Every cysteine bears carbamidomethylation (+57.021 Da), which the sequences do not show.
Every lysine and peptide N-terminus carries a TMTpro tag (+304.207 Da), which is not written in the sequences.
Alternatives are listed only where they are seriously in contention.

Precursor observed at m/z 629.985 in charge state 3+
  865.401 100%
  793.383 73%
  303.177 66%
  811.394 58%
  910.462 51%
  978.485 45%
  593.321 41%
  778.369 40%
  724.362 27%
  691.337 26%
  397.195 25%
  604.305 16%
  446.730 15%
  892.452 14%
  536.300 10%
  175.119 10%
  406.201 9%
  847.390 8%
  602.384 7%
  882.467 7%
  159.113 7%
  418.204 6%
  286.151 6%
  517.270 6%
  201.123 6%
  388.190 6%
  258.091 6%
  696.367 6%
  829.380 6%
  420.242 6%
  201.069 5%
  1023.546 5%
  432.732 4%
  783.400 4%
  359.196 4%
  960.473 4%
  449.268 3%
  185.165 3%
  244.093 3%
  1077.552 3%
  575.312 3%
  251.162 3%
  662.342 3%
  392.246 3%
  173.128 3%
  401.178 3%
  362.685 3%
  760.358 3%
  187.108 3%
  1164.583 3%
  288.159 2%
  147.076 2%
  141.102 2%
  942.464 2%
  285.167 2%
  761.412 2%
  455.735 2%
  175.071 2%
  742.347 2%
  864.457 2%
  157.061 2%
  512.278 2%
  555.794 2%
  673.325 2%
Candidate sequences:
1. SGSGMSVISSSSVDQR, 0.99
Elemental formula: C69[13C]7H131N21[15N]2O30S
Calculated mass: 1886.9328 Da
Share of listed intensity explained: 85%
Bonds covered: 15 of 15
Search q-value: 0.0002
Species: Mus musculus
Annotated peaks:
147.08 → internal SS-CO
157.06 → internal SS-H2O
159.11 → internal SV-CO
173.13 → internal IS-CO
175.07 → internal SS
175.12 → y1
187.11 → internal SV
201.12 → internal IS
244.09 → internal DQ
285.17 → y2-H2O
286.15 → y2-NH3
303.18 → y2
392.25 → b1
401.18 → y3-NH3
418.20 → y3
449.27 → b2
517.27 → y4
536.30 → b3
575.31 → b4-H2O
593.32 → b4
604.31 → y5
673.33 → y6-H2O
691.34 → y6
696.37 → a5
724.36 → b5
760.36 → y7-H2O
778.37 → y7
783.40 → a6
793.38 → b6-H2O
811.39 → b6
847.39 → y8-H2O
865.40 → y8
882.47 → a7
892.45 → b7-H2O
910.46 → b7
960.47 → y9-H2O
978.49 → y9
1023.55 → b8
1077.55 → y10
1164.58 → y11

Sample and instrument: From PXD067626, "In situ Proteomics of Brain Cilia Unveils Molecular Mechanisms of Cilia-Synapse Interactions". The biological source of the sample is Mus musculus. Recorded for this sample: extract: streptavidin-enriched biotinylated proteins; fraction: fraction 5. The proteins had been digested by trypsin. Fragmentation mode: HCD.